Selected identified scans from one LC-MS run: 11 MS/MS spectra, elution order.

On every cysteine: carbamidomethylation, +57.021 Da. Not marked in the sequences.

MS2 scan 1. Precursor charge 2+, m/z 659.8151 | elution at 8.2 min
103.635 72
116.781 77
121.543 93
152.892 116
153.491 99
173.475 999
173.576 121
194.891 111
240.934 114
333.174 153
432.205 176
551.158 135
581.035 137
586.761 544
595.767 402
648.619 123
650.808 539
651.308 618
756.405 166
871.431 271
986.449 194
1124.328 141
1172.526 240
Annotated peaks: 333.174 is y3, 756.405 is b6, 871.431 is b7, 986.449 is b8, 1172.526 is b10, 586.761 is b10²⁺, 650.808 is prec-H2O²⁺, 651.308 is prec-NH3²⁺
Top candidate: LRDENKDDADK (confidence 90%)

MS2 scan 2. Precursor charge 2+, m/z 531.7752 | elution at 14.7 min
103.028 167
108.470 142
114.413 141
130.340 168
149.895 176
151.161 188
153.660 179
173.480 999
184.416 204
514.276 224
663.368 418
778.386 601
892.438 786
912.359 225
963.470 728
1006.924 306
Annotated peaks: 663.368 is y7, 778.386 is y8, 892.438 is y9, 963.470 is y10
Top candidate: VANDSSLASAK (confidence 90%)

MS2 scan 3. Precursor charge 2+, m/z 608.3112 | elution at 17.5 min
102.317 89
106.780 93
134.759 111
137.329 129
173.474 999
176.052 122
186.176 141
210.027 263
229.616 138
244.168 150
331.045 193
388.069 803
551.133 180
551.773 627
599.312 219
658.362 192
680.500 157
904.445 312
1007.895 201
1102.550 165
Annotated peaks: 244.168 is y2, 658.362 is y6, 904.445 is y8, 1102.550 is y10, 551.773 is y10²⁺, 599.312 is prec-H2O²⁺
Top candidate: LPTDMNSGRPK (confidence 90%)

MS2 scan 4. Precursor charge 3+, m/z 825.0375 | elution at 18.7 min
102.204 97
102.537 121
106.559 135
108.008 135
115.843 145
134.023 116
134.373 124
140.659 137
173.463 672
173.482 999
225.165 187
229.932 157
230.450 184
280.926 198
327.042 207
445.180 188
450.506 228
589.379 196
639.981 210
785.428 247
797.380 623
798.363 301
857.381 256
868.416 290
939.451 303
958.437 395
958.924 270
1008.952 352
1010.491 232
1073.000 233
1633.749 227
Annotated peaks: 797.380 is y7, 868.416 is y8, 939.451 is y9, 1010.491 is y10, 857.381 is y17²⁺, 958.437 is y19²⁺, 1008.952 is y20²⁺
Top candidate: AEQQTTTTEGDAETAAAPSHAEEK (confidence 90%)

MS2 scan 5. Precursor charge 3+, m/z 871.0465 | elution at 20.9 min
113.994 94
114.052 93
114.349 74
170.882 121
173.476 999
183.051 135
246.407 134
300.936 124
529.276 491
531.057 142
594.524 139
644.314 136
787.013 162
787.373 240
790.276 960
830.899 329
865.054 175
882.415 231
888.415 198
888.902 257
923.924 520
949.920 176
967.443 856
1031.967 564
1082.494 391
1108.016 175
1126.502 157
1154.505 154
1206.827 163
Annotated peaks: 529.276 is y5, 644.314 is y6, 882.415 is y8, 787.373 is y15²⁺, 830.899 is y16²⁺, 888.415 is y17²⁺, 923.924 is y18²⁺, 967.443 is y19²⁺, 1031.967 is y20²⁺, 1082.494 is y21²⁺, 1154.505 is y23²⁺, 865.054 is prec-H2O³⁺
Top candidate: SESGSTESADSTTTSSTLHTDPDAAR (confidence 90%)

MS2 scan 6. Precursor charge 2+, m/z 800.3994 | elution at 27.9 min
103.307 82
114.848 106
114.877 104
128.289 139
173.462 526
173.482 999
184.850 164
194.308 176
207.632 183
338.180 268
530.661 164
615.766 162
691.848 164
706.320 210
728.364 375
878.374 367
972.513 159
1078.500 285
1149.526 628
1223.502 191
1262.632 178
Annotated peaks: 706.320 is y6, 878.374 is y8, 1078.500 is y10, 1149.526 is y11, 1262.632 is y12, 338.180 is b3
Top candidate: LSHIASLGDNASVCR (confidence 90%)

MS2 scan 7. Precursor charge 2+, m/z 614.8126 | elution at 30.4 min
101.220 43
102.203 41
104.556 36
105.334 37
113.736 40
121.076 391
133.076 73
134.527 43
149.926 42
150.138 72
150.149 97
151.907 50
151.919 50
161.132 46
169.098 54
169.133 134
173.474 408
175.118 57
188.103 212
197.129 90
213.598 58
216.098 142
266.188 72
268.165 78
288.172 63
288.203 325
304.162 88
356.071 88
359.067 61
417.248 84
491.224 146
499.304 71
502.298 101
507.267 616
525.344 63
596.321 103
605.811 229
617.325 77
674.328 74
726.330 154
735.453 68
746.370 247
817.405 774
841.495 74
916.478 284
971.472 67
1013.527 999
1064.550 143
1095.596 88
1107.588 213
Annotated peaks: 175.118 is y1, 288.203 is y2, 502.298 is y4, 617.325 is y5, 746.370 is y6, 817.405 is y7, 916.478 is y8, 1013.527 is y9, 507.267 is y9²⁺, 216.098 is b2, 188.103 is a2, 605.811 is prec-H2O²⁺, 169.133 is int(PV-CO), 197.129 is int(PV), 268.165 is int(PVA)
Top candidate: NTPVAEDVDLR (confidence 99%)

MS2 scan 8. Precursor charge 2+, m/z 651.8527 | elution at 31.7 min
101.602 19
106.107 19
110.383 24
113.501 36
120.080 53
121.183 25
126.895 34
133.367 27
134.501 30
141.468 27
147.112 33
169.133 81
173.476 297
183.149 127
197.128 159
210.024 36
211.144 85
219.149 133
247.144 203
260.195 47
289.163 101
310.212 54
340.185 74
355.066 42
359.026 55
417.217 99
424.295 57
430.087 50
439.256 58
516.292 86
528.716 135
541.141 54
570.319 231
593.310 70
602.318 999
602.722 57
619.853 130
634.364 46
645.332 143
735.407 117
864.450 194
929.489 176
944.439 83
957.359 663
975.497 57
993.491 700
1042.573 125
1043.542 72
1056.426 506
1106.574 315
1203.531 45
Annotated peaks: 147.112 is y1, 260.195 is y2, 634.364 is y5, 735.407 is y6, 864.450 is y7, 993.491 is y8, 1106.574 is y9, 602.318 is y10²⁺, 197.128 is b2, 310.212 is b3, 439.256 is b4, 944.439 is b8, 929.489 is y8-CH4SO, 1042.573 is y9-CH4SO, 570.319 is y10-CH4SO²⁺, 593.310 is y10-H2O²⁺, 169.133 is a2, 619.853 is prec-CH4SO²⁺, 183.149 is int(PI-CO), 211.144 is int(PI), 340.185 is int(PIE)
Top candidate: VPIEETM(+15.99)QVLK (confidence 99%)

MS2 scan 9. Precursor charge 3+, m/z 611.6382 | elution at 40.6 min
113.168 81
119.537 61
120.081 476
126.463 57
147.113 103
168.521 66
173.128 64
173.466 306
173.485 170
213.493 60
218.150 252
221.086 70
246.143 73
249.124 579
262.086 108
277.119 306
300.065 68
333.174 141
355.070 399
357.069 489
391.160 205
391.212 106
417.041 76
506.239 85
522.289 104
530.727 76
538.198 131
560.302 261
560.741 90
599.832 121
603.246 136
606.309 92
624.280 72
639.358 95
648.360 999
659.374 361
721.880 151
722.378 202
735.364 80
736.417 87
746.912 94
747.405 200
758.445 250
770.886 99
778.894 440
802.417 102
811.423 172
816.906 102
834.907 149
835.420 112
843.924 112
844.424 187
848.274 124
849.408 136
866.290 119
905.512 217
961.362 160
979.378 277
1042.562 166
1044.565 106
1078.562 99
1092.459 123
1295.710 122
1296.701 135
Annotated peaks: 147.113 is y1, 218.150 is y2, 333.174 is y3, 560.302 is y6, 659.374 is y7, 758.445 is y8, 905.512 is y9, 1042.562 is y10, 599.832 is y12²⁺, 1295.710 is y13, 648.360 is y13²⁺, 721.880 is y14²⁺, 778.894 is y15²⁺, 277.119 is b2, 391.160 is b3, 538.198 is b4, 639.358 is y13-H2O²⁺, 834.907 is b16-H2O²⁺, 249.124 is a2, 262.086 is int(NM(+15.99)), 391.212 is int(PGVH), 120.081 is imm F, 722.378 is y14²⁺ isotope
Top candidate: FENM(+15.99)PGVHFVVGAVDAK (confidence 99%)

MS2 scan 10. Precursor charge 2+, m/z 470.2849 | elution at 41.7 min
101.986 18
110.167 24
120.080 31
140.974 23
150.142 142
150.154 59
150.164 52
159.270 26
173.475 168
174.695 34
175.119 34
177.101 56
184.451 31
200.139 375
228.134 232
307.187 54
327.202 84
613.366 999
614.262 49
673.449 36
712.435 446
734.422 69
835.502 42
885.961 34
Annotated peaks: 175.119 is y1, 613.366 is y5, 307.187 is y5²⁺, 712.435 is y6, 228.134 is b2, 327.202 is b3, 200.139 is a2
Top candidate: NIVPLLDR (confidence 90%)

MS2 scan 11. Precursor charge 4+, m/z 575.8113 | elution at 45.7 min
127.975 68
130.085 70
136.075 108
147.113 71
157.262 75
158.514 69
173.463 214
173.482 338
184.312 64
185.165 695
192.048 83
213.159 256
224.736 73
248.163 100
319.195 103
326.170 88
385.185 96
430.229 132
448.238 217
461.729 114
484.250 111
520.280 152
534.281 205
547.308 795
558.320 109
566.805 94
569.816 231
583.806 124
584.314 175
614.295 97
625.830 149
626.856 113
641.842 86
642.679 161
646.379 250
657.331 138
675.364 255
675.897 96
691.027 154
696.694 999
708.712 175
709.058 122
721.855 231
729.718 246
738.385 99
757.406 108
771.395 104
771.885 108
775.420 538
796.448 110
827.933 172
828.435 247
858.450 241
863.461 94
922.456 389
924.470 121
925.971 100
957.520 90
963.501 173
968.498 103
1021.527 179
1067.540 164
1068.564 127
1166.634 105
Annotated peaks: 147.113 is y1, 248.163 is y2, 319.195 is y3, 448.238 is y4, 547.308 is y5, 646.379 is y6, 775.420 is y7, 922.456 is y8, 461.729 is y8²⁺, 1021.527 is y9, 696.694 is y18³⁺, 729.718 is y19³⁺, 213.159 is b2, 827.933 is b14²⁺, 130.085 is y1-NH3, 430.229 is y4-H2O, 757.406 is y7-H2O, 957.520 is y9-CH4SO, 1068.564 is b19-H2O²⁺, 185.165 is a2, 326.170 is int(PEV), 136.075 is imm Y, 828.435 is b14²⁺ isotope
Top candidate: IVYAEHLKPEVVM(+15.99)EVVEATK (confidence 99%)

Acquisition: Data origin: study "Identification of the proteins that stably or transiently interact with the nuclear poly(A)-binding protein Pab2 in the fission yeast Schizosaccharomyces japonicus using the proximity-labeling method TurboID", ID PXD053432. The biological material was derived from Schizosaccharomyces japonicus. Cells lysed in RIPA buffer; biotinylated proteins captured on streptavidin beads, trypsin-digested, desalted on SOLAµ plates; label-free nanoLC-MS/MS (Easy-nLC 1200, 60-min C18 gradient) on Orbitrap Fusion; MaxQuant search. Sample details: material: vegetative cells; genotype: parental strain (untagged); treatment: no bait (parental control); extract: streptavidin enrichment of biotinylated proteins. Peptides were generated by digestion with trypsin. Note that the data were acquired on Orbitrap Fusion with HCD fragmentation.